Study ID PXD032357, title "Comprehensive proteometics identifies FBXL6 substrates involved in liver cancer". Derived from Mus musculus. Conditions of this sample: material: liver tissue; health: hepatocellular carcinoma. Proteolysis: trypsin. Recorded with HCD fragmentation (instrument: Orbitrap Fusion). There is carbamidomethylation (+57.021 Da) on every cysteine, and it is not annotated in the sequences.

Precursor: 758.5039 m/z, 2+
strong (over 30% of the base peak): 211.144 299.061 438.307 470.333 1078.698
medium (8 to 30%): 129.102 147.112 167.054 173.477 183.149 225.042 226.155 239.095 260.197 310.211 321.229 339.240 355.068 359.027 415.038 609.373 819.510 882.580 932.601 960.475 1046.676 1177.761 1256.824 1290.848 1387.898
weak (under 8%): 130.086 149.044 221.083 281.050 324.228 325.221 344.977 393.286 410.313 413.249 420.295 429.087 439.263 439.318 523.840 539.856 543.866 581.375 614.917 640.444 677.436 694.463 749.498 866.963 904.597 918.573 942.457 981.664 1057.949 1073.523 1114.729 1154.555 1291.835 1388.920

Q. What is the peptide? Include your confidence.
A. KPLVPVK(gg)GIPLIK (0.99)

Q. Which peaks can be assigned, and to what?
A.
m/z 1078.698: y9
m/z 438.307: b4
m/z 470.333: y4
m/z 211.144: int(PL)
m/z 1046.676: b9
m/z 609.373: int(PVK(gg)GI)
m/z 310.211: int(PLV)
m/z 129.102: y1-H2O
m/z 1177.761: y10
m/z 321.229: b3-H2O
m/z 260.197: y2
m/z 339.240: b3
m/z 183.149: int(PL-CO)
m/z 1256.824: b11
m/z 226.155: b2
m/z 1290.848: y11
m/z 147.112: y1
m/z 882.580: y7
m/z 1387.898: y12
m/z 539.856: y9++
m/z 420.295: b4-H2O
m/z 749.498: prec-H2O++
m/z 410.313: a4
m/z 694.463: y12++
m/z 640.444: y6
m/z 413.249: int(K(gg)GI)
m/z 324.228: int(IPL)
m/z 981.664: y8
m/z 523.840: b9++
m/z 130.086: y1-NH3